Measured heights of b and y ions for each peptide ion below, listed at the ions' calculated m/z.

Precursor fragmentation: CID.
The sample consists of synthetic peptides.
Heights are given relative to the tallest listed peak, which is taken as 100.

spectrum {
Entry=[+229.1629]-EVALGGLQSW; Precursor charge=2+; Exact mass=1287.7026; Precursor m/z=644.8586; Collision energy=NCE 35
peak m/z height Ion
1 205.097 21 y(1)
2 292.129 57 y(2)
3 359.213 6 b(1)
4 420.188 30 y(3)
5 458.281 23 b(2)
6 529.318 98 b(3)
7 533.272 28 y(4)
8 590.293 8 y(5)
9 699.424 15 b(5)
10 756.445 19 b(6)
11 760.399 28 y(7)
12 831.436 15 y(8)
13 869.529 59 b(7)
14 930.504 4 y(9)
15 997.588 100 b(8)
16 1084.620 38 b(9)
}

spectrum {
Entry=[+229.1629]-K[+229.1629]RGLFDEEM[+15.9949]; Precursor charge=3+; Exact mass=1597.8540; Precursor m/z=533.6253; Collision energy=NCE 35
peak m/z height Ion
1 166.053 6 y(1)
2 372.268 2 b(2)^2+
3 424.138 2 y(3)
4 457.321 2 b(4)^2+
5 506.724 27 y(8)^2+
6 588.369 58 b(6)^2+
7 652.890 22 b(7)^2+
8 717.411 100 b(8)^2+
}

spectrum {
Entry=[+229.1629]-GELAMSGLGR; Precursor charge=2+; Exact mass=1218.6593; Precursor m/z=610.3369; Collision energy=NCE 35
peak m/z height Ion
1 175.119 4 y(1)
2 232.140 4 y(2)
3 287.192 11 b(1)
4 345.224 4 y(3)
5 402.246 18 y(4)
6 402.723 2 y(8)^2+
7 416.234 60 b(2)
8 489.278 24 y(5)
9 529.318 84 b(3)
10 600.355 73 b(4)
11 620.318 16 y(6)
12 691.356 100 y(7)
13 731.396 42 b(5)
14 804.440 58 y(8)
15 818.428 31 b(6)
16 875.449 56 b(7)
17 933.482 11 y(9)
18 988.534 33 b(8)
19 1045.555 40 b(9)
}

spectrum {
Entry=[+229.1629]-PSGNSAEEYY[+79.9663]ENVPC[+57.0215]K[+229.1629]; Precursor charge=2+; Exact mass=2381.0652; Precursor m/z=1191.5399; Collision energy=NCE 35
peak m/z height Ion
1 376.276 8 y(1)
2 414.255 2 b(2)
3 471.276 2 b(3)
4 536.306 4 y(2)
5 585.319 5 b(4)
6 633.359 100 y(3)
7 672.351 5 b(5)
8 732.428 8 y(4)
9 743.389 7 b(6)
10 846.471 10 y(5)
11 855.868 2 y(11)^2+
12 872.431 16 b(7)
13 975.513 6 y(6)
14 984.916 2 y(14)^2+
15 1001.474 16 b(8)
16 1164.537 12 b(9)
17 1218.543 5 y(7)
18 1381.606 9 y(8)
19 1407.567 5 b(10)
20 1536.609 8 b(11)
21 1639.691 1 y(10)
22 1650.652 13 b(12)
23 1710.728 3 y(11)
24 1749.721 57 b(13)
25 1797.760 2 y(12)
26 1968.825 2 y(14)
}

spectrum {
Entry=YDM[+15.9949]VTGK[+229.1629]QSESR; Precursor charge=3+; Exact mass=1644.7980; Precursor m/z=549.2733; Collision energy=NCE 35
peak m/z height Ion
1 262.151 7 y(2)
2 279.098 5 b(2)
3 391.194 4 y(3)
4 426.133 18 b(3)
5 478.226 8 y(4)
6 482.275 4 y(6)^2+
7 510.785 58 y(7)^2+
8 520.768 13 b(7)^2+
9 525.201 11 b(4)
10 561.309 100 y(8)^2+
11 584.797 6 b(8)^2+
12 606.284 12 y(5)
13 610.843 49 y(9)^2+
14 626.249 6 b(5)
15 628.313 3 b(9)^2+
16 683.271 3 b(6)
17 684.361 44 y(10)^2+
18 692.834 4 b(10)^2+
19 736.350 1 b(11)^2+
20 741.875 19 y(11)^2+
}

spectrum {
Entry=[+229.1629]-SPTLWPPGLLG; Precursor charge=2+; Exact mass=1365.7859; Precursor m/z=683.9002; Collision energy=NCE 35
peak m/z height Ion
1 456.282 2 y(5)
2 553.334 88 y(6)
3 628.387 7 b(4)
4 739.414 7 y(7)
5 814.466 100 b(5)
6 911.519 2 b(6)
7 1178.677 3 b(9)
}

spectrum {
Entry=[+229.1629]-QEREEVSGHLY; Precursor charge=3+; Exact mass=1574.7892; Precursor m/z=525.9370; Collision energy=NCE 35
peak m/z height Ion
1 182.081 2 y(1)
2 295.165 9 y(2)
3 322.190 1 b(3)^2+
4 386.711 1 b(4)^2+
5 451.232 4 b(5)^2+
6 487.271 2 b(2)
7 500.767 1 b(6)^2+
8 544.283 2 b(7)^2+
9 545.270 1 y(9)^2+
10 572.793 24 b(8)^2+
11 641.323 100 b(9)^2+
12 675.346 2 y(6)
13 697.865 8 b(10)^2+
}

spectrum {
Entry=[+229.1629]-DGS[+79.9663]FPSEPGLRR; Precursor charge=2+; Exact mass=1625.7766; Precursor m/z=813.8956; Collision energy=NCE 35
peak m/z height Ion
1 331.220 5 y(2)
2 345.197 94 b(1)
3 402.219 7 b(2)
4 407.730 2 y(7)^2+
5 444.304 1 y(3)
6 456.257 1 y(8)^2+
7 501.326 1 y(4)
8 529.791 7 y(9)^2+
9 569.217 10 b(3)
10 598.378 100 y(5)
11 613.290 4 y(10)^2+
12 641.801 15 y(11)^2+
13 716.285 56 b(4)
14 726.840 20 b(11)^2+
15 727.421 19 y(6)
16 900.370 4 b(6)
17 911.506 29 y(8)
18 1029.413 38 b(7)
19 1058.574 29 y(9)
20 1126.466 5 b(8)
21 1183.487 2 b(9)
22 1225.573 6 y(10)
23 1282.594 54 y(11)
24 1296.571 2 b(10)
25 1452.672 17 b(11)
}

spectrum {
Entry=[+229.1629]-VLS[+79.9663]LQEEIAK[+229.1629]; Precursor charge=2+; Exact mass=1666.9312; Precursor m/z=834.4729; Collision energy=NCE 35
peak m/z height Ion
1 329.239 45 b(1)
2 376.276 72 y(1)
3 442.323 48 b(2)
4 447.313 51 y(2)
5 530.316 6 y(7)^2+
6 560.397 66 y(3)
7 609.321 5 b(3)
8 613.815 11 y(8)^2+
9 670.357 9 y(9)^2+
10 689.440 63 y(4)
11 722.405 4 b(4)
12 818.482 57 y(5)
13 850.464 10 b(5)
14 946.541 41 y(6)
15 979.506 30 b(6)
16 1059.625 100 y(7)
17 1108.549 27 b(7)
18 1221.633 24 b(8)
19 1226.623 25 y(8)
20 1292.670 32 b(9)
21 1339.707 20 y(9)
}